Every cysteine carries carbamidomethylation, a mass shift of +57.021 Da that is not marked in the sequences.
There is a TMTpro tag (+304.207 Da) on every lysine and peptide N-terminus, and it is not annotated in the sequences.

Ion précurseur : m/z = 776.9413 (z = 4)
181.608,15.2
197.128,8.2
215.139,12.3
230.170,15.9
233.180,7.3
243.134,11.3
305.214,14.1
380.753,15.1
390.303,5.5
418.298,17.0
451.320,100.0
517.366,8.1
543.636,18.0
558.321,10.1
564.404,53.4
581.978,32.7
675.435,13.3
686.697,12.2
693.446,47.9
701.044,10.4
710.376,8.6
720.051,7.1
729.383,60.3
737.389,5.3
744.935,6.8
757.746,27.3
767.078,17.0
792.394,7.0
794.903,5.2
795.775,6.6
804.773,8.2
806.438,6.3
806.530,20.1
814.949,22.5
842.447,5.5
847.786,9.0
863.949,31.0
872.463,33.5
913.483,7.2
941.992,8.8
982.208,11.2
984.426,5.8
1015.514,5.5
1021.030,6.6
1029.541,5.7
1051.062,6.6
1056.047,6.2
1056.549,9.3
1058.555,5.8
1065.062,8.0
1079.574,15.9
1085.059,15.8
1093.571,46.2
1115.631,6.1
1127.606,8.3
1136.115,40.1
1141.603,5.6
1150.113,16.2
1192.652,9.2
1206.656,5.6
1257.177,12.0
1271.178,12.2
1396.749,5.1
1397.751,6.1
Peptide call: IVSRPEELREDDVGTGAGLLEIK, 0.99
Molecular formula: C123[13C]14H232N32[15N]4O44; Matched intensity: 74%; Bond coverage: 13 of 22; Source protein: T-complex protein 1 subunit gamma (CCT3, P49368); Organism: Homo sapiens; Observed mass: 3103.736 Da; Order taken from the database: S3-R4, P5-E7, L8-D11, V13-G16
Annotated peaks: 451.32 (y_1), 564.40 (y_2), 693.45 (y_3), 806.53 (y_4), 418.30 (b_1), 517.37 (b_2), 380.75 (b_4++), 1115.63 (b_7), 558.32 (b_7++), 814.95 (b_11++), 543.64 (b_11+++), 872.46 (b_12++), 581.98 (b_12+++), 1029.54 (b_16++), 686.70 (b_16+++), 1065.06 (b_17++), 710.38 (b_17+++), 1093.57 (b_18++), 729.38 (b_18+++), 1150.11 (b_19++), 767.08 (b_19+++), 1206.66 (b_20++), 804.77 (b_20+++), 1271.18 (b_21++), 847.79 (b_21+++), 675.44 (y_3-H2O), 806.44 (b_11-NH3++), 863.95 (b_12-NH3++), 913.48 (b_13-NH3++), 941.99 (b_14-NH3++), 1021.03 (b_16-NH3++), 1056.05 (b_17-H2O++), 1056.55 (b_17-NH3++), 1085.06 (b_18-NH3++), 1141.60 (b_19-NH3++), 390.30 (a_1), 215.14 (internal-EL-CO), 243.13 (internal-EL), 305.21 (whole tag)

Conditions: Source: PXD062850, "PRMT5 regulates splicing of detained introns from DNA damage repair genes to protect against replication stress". Sample source (organism): Homo sapiens. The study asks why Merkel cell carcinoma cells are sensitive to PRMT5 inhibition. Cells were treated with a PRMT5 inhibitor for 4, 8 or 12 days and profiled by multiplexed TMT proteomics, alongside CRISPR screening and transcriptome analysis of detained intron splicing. The sample: material: Merkel cell carcinoma cells. Enzyme: trypsin. Which instrument and fragmentation? Orbitrap Eclipse and HCD.